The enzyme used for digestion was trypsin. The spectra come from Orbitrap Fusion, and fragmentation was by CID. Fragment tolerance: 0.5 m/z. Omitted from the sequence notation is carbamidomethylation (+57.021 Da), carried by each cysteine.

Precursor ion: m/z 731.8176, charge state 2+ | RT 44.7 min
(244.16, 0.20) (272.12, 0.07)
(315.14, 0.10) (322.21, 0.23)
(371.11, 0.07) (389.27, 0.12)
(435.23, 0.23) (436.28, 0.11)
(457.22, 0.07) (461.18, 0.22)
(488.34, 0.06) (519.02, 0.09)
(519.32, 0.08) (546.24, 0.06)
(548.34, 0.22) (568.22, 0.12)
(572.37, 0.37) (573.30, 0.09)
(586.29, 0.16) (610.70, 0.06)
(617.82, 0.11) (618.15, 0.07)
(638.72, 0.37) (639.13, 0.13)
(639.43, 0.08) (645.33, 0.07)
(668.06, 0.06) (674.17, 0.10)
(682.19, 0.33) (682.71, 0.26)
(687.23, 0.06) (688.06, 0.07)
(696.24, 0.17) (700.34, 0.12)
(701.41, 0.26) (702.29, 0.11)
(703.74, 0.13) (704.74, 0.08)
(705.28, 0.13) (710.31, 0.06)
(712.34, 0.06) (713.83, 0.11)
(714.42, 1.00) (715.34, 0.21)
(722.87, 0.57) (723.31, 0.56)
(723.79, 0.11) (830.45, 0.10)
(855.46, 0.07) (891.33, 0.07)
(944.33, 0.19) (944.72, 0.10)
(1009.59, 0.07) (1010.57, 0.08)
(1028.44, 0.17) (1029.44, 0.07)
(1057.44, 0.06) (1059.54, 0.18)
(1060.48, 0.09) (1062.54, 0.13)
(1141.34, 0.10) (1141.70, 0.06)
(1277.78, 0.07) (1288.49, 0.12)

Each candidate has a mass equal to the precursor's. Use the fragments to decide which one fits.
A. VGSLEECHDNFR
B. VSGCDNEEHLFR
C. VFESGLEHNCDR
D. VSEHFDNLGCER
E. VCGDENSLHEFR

B

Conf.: 99%
Ions assigned: 244.16 (b3), 322.21 (y2), 435.23 (y3), 519.32 (b5), 572.37 (y4), 573.30 (y4 13C), 638.72 (y10^2), 682.19 (y11^2), 701.41 (y5), 702.29 (y5 13C), 722.87 (p-H2O^2), 830.45 (y6), 891.33 (b8), 1028.44 (b9), 1029.44 (b9 13C), 1059.54 (y8), 1060.48 (y8 13C), 1288.49 (b11)